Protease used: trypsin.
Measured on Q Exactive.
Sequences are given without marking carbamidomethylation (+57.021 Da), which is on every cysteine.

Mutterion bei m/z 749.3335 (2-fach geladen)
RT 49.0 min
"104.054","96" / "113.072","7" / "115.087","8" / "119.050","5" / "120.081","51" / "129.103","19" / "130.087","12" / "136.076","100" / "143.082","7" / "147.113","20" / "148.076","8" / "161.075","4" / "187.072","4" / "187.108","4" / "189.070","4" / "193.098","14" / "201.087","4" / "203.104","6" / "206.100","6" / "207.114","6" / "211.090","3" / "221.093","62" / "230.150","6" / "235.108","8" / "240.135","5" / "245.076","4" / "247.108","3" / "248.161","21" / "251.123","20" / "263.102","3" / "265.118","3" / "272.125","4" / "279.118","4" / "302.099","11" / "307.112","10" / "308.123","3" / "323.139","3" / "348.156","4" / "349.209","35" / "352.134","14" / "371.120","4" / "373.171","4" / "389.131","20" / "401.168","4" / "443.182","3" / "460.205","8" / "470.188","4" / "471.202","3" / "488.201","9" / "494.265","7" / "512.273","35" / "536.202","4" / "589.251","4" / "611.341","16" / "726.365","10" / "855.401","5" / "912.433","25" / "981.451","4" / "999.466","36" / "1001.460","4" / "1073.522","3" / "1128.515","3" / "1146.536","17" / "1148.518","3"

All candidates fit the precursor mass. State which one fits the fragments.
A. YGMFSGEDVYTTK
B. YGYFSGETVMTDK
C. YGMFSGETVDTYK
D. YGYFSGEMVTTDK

Option A.

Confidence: 0.99
Assigned peaks:
- 147.113: y1+
- 248.161: y2+
- 349.209: y3+
- 512.273: y4+
- 611.341: y5+
- 726.365: y6+
- 912.433: y8+
- 999.466: y9+
- 1146.536: y10+
- 221.093: b2+
- 352.134: b3+
- 129.103: y1-H2O+
- 130.087: y1-NH3+
- 230.150: y2-H2O+
- 494.265: y4-H2O+
- 981.451: y9-H2O+
- 1128.515: y10-H2O+
- 193.098: a2+
- 161.075: internal GM-CO
- 187.072: internal GE
- 189.070: internal GM
- 203.104: internal TT
- 207.114: internal FS-CO
- 235.108: internal FS
- 245.076: internal ED
- 247.108: internal YT-H2O
- 251.123: internal MF-CO
- 265.118: internal YT
- 279.118: internal MF
- 302.099: internal GED
- 389.131: internal SGED
- 401.168: internal GEDV
- 104.054: imm. M
- 120.081: imm. F
- 136.076: imm. Y